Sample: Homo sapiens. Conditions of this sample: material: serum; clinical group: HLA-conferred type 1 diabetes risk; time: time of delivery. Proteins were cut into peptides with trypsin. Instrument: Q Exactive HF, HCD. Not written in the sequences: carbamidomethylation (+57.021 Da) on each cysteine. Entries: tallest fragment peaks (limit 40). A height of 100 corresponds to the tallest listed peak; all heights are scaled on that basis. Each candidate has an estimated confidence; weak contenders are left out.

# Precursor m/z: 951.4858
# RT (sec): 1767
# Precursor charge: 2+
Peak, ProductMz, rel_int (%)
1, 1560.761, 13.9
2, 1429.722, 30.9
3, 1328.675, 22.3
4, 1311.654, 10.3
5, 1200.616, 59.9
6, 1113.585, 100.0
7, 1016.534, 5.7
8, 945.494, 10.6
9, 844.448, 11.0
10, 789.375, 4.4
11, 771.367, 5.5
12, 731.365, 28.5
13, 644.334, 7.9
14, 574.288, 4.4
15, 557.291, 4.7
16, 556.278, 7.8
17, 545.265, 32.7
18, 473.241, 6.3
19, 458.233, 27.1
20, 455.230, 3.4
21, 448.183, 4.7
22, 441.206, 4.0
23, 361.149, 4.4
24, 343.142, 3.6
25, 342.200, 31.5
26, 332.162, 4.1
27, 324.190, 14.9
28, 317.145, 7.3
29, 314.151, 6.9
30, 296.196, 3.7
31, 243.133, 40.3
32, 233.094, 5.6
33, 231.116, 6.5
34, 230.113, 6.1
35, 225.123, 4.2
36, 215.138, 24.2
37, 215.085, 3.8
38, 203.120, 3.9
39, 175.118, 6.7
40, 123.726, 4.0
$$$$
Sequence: EIVMTQSPATLSVSPGER (near certain, 99%)
Mods: none | Formula: C80H136N22O29S | Precursor mass error: +0.3 ppm | Bonds covered: 14 of 17 | Neutral mass: 1900.957 Da | Termini: one end was not made by the enzyme | Order not shown by the fragments: E1-I2, P15-E17
Annotated peaks: y1 175.118 | int VM-CO 203.120 | int MT-H2O 215.085 | a2 215.138 | b2-H2O 225.123 | int TQ 230.113 | int VM 231.116 | int MT 233.094 | b2 243.133 | int VMT-H2O 314.151 | int TQS 317.145 | b3-H2O 324.190 | int VMT 332.162 | b3 342.200 | y4-NH3 441.206 | int MTQS 448.183 | b4-H2O 455.230 | y4 458.233 | b4 473.241 | y5 545.265 | b5-H2O 556.278 | y11²⁺ 557.291 | b5 574.288 | y6 644.334 | y7 731.365 | b7-H2O 771.367 | b7 789.375 | y8 844.448 | y9 945.494 | y10 1016.534 | y11 1113.585 | y12 1200.616 | y13-NH3 1311.654 | y13 1328.675 | y14 1429.722 | y15 1560.761